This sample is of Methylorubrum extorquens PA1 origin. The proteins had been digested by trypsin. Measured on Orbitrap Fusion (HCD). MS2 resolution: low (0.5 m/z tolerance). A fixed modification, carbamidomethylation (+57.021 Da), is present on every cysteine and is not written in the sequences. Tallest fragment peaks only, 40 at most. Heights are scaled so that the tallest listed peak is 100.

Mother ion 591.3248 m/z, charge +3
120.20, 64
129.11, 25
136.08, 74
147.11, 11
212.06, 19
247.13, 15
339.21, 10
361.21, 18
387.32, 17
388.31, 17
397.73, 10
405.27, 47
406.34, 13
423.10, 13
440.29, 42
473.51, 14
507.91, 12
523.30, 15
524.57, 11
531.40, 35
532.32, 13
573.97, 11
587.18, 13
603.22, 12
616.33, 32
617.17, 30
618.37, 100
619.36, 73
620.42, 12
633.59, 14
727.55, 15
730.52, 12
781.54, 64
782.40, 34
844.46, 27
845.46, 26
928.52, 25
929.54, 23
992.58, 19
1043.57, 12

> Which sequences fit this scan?
KLYPNIDFYSGITLK, probability 0.99

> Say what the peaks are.
immonium F (120.20), y1-H2O (129.11), immonium Y (136.08), y1 (147.11), y3 (361.21), b3-H2O (387.32), b3-NH3 (388.31), b3 (405.27), b3 iso1 (406.34), b7²⁺ (423.10), y5 (531.40), y5 iso1 (532.32), b5 (616.33), y6 (618.37), y7 (781.54), y7 iso1 (782.40), b7 (844.46), y8 (928.52), y9 (1043.57)

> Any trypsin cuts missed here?
missed=1; after K1.